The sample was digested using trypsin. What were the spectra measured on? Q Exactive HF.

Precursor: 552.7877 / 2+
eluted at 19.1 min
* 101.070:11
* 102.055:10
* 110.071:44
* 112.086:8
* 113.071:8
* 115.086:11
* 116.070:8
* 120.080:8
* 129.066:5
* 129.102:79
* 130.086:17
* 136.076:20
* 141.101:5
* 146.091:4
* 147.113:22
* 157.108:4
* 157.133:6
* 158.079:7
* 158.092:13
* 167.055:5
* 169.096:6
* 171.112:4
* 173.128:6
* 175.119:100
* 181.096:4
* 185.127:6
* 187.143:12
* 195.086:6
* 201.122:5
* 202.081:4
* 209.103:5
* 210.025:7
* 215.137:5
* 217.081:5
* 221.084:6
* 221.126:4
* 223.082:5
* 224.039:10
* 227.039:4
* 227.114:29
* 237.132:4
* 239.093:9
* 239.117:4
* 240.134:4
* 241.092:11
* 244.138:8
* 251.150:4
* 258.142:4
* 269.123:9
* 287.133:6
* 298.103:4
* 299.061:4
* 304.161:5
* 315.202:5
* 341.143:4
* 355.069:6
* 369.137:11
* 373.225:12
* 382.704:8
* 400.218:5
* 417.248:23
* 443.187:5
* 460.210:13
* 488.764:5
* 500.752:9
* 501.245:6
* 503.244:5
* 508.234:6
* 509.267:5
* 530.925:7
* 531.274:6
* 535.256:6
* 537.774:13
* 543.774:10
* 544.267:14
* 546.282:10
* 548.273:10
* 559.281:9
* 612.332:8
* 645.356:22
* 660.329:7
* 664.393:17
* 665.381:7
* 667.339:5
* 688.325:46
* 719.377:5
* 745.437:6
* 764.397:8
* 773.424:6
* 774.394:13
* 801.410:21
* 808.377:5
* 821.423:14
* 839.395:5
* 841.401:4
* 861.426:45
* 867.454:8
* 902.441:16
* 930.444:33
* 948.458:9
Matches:
  SRSEVELER (99%)
Mods: none; Elemental formula: C44H77N15O18; Precursor error: +3.4 ppm; Cleavages seen: 8 of 8; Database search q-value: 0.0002; Neutral mass: 1103.561 Da; Order not shown by the fragments: none
Peak annotations: 175.119 (y1); 688.325 (b6); 861.426 (y7); 930.444 (b8); 227.114 (b2-17); 417.248 (y3); 645.356 (y5); 801.410 (b7); 544.267 (precursor-17(2+)); 774.394 (y6); 158.092 (y1-17); 460.210 (b4); 102.055 (imm E); 546.282 (y4); 543.774 (precursor-18(2+)); 559.281 (b5); 500.752 (y8-17(2+)); 244.138 (b2); 112.086 (imm R-17); 660.329 (a6); 287.133 (y2-17); 443.187 (b4-17); 304.161 (y2); 509.267 (y8(2+)); 400.218 (y3-17); 157.108 (y1-18)